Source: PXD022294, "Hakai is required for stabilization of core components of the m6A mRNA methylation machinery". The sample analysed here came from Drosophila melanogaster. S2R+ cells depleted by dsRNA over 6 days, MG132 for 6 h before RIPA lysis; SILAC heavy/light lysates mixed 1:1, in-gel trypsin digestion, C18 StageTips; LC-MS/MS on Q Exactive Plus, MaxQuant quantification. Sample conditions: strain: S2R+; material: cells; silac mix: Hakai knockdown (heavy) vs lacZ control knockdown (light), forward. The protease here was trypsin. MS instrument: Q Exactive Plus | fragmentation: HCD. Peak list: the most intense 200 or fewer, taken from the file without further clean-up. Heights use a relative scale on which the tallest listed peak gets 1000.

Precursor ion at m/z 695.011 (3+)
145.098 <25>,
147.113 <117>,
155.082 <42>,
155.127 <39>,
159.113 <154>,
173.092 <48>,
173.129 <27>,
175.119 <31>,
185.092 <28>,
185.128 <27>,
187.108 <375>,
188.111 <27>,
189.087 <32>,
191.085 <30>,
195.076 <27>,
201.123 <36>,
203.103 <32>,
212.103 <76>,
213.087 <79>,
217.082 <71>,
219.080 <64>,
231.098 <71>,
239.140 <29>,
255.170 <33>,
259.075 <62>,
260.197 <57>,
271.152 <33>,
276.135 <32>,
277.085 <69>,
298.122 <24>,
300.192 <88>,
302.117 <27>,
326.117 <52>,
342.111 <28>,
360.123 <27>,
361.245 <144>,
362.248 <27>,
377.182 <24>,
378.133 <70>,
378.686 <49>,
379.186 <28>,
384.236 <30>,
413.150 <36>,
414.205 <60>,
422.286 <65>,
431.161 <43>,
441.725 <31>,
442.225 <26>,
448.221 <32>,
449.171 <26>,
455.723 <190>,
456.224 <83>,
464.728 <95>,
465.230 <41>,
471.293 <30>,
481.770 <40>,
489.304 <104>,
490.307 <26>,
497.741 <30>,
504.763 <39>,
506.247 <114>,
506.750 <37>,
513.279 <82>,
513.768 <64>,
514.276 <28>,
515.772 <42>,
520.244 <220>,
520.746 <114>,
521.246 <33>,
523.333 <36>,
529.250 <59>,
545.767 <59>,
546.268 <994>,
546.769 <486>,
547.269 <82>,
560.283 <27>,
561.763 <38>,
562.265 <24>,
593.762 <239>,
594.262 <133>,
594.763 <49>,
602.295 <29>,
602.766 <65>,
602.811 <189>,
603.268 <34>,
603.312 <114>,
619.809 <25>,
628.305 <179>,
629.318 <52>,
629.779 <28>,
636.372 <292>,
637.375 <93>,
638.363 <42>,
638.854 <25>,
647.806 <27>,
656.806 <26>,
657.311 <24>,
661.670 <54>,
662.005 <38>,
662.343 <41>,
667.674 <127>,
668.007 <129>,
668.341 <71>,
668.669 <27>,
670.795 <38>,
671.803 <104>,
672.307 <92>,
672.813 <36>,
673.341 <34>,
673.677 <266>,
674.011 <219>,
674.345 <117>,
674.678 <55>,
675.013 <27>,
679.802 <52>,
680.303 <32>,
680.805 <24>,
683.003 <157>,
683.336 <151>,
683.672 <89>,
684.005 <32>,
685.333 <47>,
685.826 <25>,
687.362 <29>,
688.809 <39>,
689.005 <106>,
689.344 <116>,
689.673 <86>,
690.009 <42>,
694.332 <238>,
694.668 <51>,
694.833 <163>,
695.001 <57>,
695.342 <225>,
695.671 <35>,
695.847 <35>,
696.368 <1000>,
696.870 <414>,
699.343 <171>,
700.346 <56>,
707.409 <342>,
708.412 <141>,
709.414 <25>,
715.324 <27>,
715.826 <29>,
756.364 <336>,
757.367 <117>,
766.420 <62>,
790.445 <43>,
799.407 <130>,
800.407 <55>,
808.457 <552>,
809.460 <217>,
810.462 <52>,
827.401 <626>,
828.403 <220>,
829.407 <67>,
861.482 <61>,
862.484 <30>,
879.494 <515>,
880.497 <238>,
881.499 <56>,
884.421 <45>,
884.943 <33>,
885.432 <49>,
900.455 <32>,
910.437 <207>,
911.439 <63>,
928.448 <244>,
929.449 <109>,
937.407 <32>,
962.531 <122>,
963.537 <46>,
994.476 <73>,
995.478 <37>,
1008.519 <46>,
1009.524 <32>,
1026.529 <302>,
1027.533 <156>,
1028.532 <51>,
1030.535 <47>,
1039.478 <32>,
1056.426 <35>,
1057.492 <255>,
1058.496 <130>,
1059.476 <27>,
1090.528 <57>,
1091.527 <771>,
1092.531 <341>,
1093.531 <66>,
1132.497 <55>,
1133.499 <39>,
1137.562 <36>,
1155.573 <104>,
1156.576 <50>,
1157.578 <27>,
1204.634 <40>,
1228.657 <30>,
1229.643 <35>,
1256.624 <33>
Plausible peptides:
- NRLEDAGATEM(+15.99)ATAFQTLK	99%
Molecular formula: C87H143N25O32S
Calculated monoisotopic mass: 2082.0052 Da
Intensity explained: 54%
Order not fixed by the main ion series: N1-R2
Assignments:
b8: 827.401
y7: 808.457
y8: 879.494
y6: 707.409
b7: 756.364
y9: 1026.529
y5: 636.372
prec-CH4SO³⁺: 673.677
b10: 1057.492
b9: 928.448
b11-H2O²⁺: 593.762
y8 isotope: 880.497
b10-H2O²⁺: 520.244
b8 isotope: 828.403
prec-CH4SO³⁺ isotope: 674.011
y7 isotope: 809.460
b9-H2O: 910.437
b9-H2O²⁺: 455.723
b5: 628.305
b6: 699.343
y9 isotope: 1027.533
y3: 361.245
y6 isotope: 708.412
b11-H2O²⁺ isotope: 594.262
a8: 799.407
b10 isotope: 1058.496
y9-CH4SO: 962.531
b7 isotope: 757.367
prec-CH4SO³⁺ 2nd isotope: 674.345
y1: 147.113
prec-H2O³⁺ isotope: 689.344
b10-H2O²⁺ isotope: 520.746
b9 isotope: 929.449
prec-H2O³⁺: 689.005
y4: 489.304
y10: 1155.573
b9²⁺: 464.728
y5 isotope: 637.375
prec-H2O³⁺ 2nd isotope: 689.673
b9-H2O²⁺ isotope: 456.224
b4: 513.279
TE-H2O internal: 213.087
TE internal: 231.098
TEM(+15.99) internal: 378.133
EM(+15.99) internal: 277.085
b8 2nd isotope: 829.407
b11²⁺: 602.766
M(+15.99)A internal: 219.080
y9²⁺: 513.768
b9-H2O isotope: 911.439
EM(+15.99)-H2O internal: 259.075
y8-H2O: 861.482
b8²⁺: 414.205
b10²⁺: 529.250
y2: 260.197
y8 2nd isotope: 881.499
b6 isotope: 700.346
prec-CH4SO³⁺ 3rd isotope: 674.678
a8 isotope: 800.407
b13-H2O²⁺: 679.802
y7 2nd isotope: 810.462
y9 2nd isotope: 1028.532
y10 isotope: 1156.576
b11-H2O²⁺ 2nd isotope: 594.763
b7²⁺: 378.686
AT internal: 173.092
y9-CH4SO isotope: 963.537
y9-H2O: 1008.519
y7-H2O: 790.445
AT-H2O internal: 155.082
prec-H2O³⁺ 3rd isotope: 690.009
b9²⁺ isotope: 465.230
y9-CH4SO²⁺: 481.770
y9-H2O²⁺: 504.763
b13²⁺: 688.809
y10-H2O: 1137.562
b11²⁺ isotope: 603.268
y11: 1256.624
b2: 271.152
b10-H2O²⁺ 2nd isotope: 521.246
a9: 900.455
y9-H2O isotope: 1009.524
b10-H2O: 1039.478
b13-H2O²⁺ isotope: 680.303
TAFQ internal: 448.221
FQ internal: 276.135
TE-CO internal: 203.103
M(+15.99)A-CO internal: 191.085
y8-H2O isotope: 862.484
y4-H2O: 471.293
b3: 384.236
b14-H2O²⁺ isotope: 715.826
b7²⁺ isotope: 379.186
y10 2nd isotope: 1157.578
y3 isotope: 362.248
TEM(+15.99)-H2O internal: 360.123
b14-H2O²⁺: 715.324
y4 isotope: 490.307
ATEM(+15.99) internal: 449.171
y6 2nd isotope: 709.414
y11-H2O²⁺: 619.809
AT-CO internal: 145.098
FQT internal: 377.182
b13-H2O²⁺ 2nd isotope: 680.805